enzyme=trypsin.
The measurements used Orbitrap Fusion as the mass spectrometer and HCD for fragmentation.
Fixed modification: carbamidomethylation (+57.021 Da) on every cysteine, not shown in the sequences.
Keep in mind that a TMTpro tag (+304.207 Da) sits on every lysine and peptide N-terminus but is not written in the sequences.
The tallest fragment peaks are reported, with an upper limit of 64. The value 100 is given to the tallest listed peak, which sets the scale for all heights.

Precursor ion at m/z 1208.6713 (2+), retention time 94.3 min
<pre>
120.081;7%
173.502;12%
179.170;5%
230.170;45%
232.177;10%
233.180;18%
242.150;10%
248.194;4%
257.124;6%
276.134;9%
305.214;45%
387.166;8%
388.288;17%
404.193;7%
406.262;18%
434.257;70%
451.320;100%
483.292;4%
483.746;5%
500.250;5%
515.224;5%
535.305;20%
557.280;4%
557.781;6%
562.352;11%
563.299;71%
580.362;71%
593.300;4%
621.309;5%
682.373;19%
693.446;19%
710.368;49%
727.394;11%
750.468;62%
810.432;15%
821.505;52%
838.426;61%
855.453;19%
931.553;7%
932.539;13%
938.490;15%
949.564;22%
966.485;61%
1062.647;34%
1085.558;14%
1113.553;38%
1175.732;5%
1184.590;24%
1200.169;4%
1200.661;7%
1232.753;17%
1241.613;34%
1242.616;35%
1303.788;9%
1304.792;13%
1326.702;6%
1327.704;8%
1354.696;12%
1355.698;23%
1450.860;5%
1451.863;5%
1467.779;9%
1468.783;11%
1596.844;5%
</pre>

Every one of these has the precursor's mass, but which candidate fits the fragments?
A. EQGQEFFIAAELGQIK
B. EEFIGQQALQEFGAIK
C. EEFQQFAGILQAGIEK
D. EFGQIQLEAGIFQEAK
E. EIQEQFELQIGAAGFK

Candidate C: EEFQQFAGILQAGIEK. Matching b and y ions: 4 for A, 4 for B, 21 for C, 2 for D and 2 for E.

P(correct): 99%
Assigned peaks: 120.081 (F immonium), 242.150 (int LQ), 257.124 (int QQ), 276.134 (int FQ), 305.214 (intact tag), 404.193 (int FQQ), 406.262 (a1), 434.257 (b1), 451.320 (y1), 535.305 (a2), 562.352 (y2-H2O), 563.299 (b2), 580.362 (y2), 682.373 (a3), 693.446 (y3), 710.368 (b3), 750.468 (y4), 810.432 (a4), 821.505 (y5), 838.426 (b4), 931.553 (y6-H2O), 932.539 (y6-NH3), 938.490 (a5), 949.564 (y6), 966.485 (b5), 1062.647 (y7), 1085.558 (a6), 1113.553 (b6), 1175.732 (y8), 1184.590 (b7), 1200.169 (parent-NH3++), 1200.661 (parent-NH3++ 13C), 1232.753 (y9), 1241.613 (b8), 1242.616 (b8 13C), 1303.788 (y10), 1304.792 (y10 13C), 1326.702 (a9), 1327.704 (a9 13C), 1354.696 (b9), 1450.860 (y11), 1451.863 (y11 13C), 1467.779 (b10), 1468.783 (b10 13C)